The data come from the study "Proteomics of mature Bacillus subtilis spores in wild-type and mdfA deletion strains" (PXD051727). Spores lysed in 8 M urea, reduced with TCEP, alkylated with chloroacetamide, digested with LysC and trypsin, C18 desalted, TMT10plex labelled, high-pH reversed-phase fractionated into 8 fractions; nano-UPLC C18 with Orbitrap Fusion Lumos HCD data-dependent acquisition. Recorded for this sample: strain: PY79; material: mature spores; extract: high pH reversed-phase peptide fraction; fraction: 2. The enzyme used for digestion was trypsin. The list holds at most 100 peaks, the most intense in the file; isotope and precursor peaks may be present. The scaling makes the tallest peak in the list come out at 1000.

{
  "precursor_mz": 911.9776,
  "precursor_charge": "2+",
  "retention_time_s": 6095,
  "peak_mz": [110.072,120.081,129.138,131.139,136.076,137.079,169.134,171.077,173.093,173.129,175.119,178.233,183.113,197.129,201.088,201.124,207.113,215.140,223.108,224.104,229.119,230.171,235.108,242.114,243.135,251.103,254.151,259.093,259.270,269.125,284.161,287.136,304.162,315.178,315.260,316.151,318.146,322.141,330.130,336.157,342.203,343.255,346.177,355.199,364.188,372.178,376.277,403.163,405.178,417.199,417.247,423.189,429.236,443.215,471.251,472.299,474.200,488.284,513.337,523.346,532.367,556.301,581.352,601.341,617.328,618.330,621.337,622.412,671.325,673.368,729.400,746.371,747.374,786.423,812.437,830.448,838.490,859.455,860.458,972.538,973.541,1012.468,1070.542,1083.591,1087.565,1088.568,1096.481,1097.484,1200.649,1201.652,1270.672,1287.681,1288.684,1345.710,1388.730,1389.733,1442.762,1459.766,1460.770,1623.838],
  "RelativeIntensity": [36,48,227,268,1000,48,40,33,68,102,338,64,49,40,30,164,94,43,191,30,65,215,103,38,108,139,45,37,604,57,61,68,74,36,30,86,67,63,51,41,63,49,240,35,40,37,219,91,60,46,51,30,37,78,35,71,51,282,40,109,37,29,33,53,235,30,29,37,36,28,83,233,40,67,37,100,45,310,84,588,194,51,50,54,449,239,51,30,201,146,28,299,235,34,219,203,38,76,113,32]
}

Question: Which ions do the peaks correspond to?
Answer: 136.076 immonium Y | 972.538 y8 | 1087.565 y9 | 175.119 y1 | 859.455 y7 | 1287.681 y11 | 488.284 y4 | 131.139 reporter ion | 346.177 b3-H2O | 1088.568 y9 13C | 1288.684 y11 13C | 617.328 y5 | 746.371 y6 | 129.138 reporter ion | 1388.730 y12 | 1389.733 y12 13C | 1200.649 y10 | 973.541 y8 13C | 223.108 int. SY-CO | 201.124 b2 | 1201.652 y10 13C | 251.103 int. SY | 1460.770 y13 13C | 243.135 int. LE | 235.108 int. YA | 173.129 a2 | 207.113 int. YA-CO | 316.151 int. SLD | 860.458 y7 13C | 443.215 int. LEEA | 1459.766 y13 | 304.162 y2 | 173.093 int. AT | 287.136 y2-NH3 | 318.146 int. YAT-H2O | 229.119 int. LD | 342.203 int. LDL | 322.141 int. SYA | 417.247 y3 | 330.130 int. EEA | 1070.542 y9-NH3 | 183.113 b2-H2O | 137.079 immonium Y 13C | 417.199 int. TSLD | 215.140 int. LE-CO | 336.157 int. YAT | 364.188 b3 | 747.374 y6 13C | 372.178 int. LEE | 429.236 int. SLDL | 259.093 int. EE | 423.189 int. SYAT | 201.088 int. EA | 618.330 y5 13C

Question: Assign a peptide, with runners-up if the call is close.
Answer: LSYATSLDLLEEAIER
Assignment confidence: near certain, 99%

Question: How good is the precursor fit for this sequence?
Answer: The computed m/z is 911.9753; the error is therefore +2.5 ppm.